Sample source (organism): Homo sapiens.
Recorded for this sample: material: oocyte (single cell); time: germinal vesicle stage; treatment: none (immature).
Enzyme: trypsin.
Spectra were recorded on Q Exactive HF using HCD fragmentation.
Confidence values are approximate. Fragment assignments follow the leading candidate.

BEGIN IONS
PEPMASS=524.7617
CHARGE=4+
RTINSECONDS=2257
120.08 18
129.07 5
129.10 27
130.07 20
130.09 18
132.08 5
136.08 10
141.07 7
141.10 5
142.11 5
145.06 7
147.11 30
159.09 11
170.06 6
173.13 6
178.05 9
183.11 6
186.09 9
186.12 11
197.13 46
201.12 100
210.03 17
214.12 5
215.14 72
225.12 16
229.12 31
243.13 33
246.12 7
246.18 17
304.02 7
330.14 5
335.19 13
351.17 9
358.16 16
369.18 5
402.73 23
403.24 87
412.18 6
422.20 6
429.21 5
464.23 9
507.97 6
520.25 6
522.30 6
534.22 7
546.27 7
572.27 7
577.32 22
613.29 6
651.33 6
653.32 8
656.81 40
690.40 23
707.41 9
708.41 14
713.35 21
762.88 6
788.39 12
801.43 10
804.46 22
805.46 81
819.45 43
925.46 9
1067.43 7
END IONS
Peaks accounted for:
147.11: y1
246.18: y2
522.30: y4
651.33: y5
788.39: y6
925.46: y7
520.25: y8 2+
613.29: y9 2+
656.81: y10 2+
713.35: y11 2+
762.88: y12 2+
243.13: b2
572.27: b6
129.10: y1-H2O
130.09: y1-NH3
225.12: b2-H2O
369.18: b4-H2O
653.32: b7-H2O
215.14: a2
330.14: internal GSAN
120.08: imm F
159.09: imm W
Proposed peptide: ELGSANVISWNHHEFEVK
P(correct): 0.99
Explained intensity: 34%; Backbone bonds with an ion: 12 of 17; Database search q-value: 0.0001; Measured neutral mass: 2095.018 Da; Order not fixed by the main ion series: E1-L2, G3-N6, F15-E16
Probable second peptide in the scan: DLEILETSK/2 at m/z 524.28, with b2 229.12, y3 335.19, b3 358.16, y4 464.23, y5 577.32, y6 690.40, y7 819.45